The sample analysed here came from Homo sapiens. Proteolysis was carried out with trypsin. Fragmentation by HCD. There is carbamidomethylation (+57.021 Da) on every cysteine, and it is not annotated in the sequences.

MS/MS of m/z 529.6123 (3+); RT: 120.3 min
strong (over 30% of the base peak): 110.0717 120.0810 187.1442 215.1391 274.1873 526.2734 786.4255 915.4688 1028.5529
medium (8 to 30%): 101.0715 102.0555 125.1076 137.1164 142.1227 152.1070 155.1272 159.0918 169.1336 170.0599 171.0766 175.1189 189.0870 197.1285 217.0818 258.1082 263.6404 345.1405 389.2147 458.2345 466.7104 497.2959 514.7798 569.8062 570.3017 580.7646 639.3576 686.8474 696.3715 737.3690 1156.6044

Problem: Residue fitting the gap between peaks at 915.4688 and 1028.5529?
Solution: A gap of 113.0841 fits leucine or isoleucine (L/I), residue mass 113.0841.

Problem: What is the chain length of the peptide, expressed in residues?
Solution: Peptide length = 13 residues.

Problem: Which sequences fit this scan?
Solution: LTSEQLEFIHDVR (0.99)

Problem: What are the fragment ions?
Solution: 175.1189 y1 +R; 274.1873 y2 +V; 389.2147 y3 +D; 526.2734 y4 +H; 263.6404 y4 2+; 639.3576 y5 +I; 786.4255 y6 +F; 915.4688 y7 +E; 458.2345 y7 2+; 1028.5529 y8 +L; 514.7798 y8 2+; 1156.6044 y9 +Q; 686.8474 y11 2+ +SE; 737.3690 y12 2+ +T; 215.1391 b2 +LT; 569.8062 y9-H2O 2+; 570.3017 y9-NH3 2+; 197.1285 b2-H2O; 187.1442 a2; 171.0766 internal TS-H2O; 189.0870 internal TS; 217.0818 internal SE; 258.1082 internal EQ; 345.1405 internal SEQ; 101.0715 imm. Q; 102.0555 imm. E; 110.0717 imm. H; 120.0810 imm. F

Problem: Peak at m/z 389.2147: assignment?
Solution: The peak at m/z 389.2147 is y3: the last 3 residues (DVR), charge 1+.

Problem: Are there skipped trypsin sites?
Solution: Zero.

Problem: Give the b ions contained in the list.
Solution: b2.

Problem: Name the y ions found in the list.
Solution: y1, y2, y3, y4, y5, y6, y7, y8, y9, y11 and y12.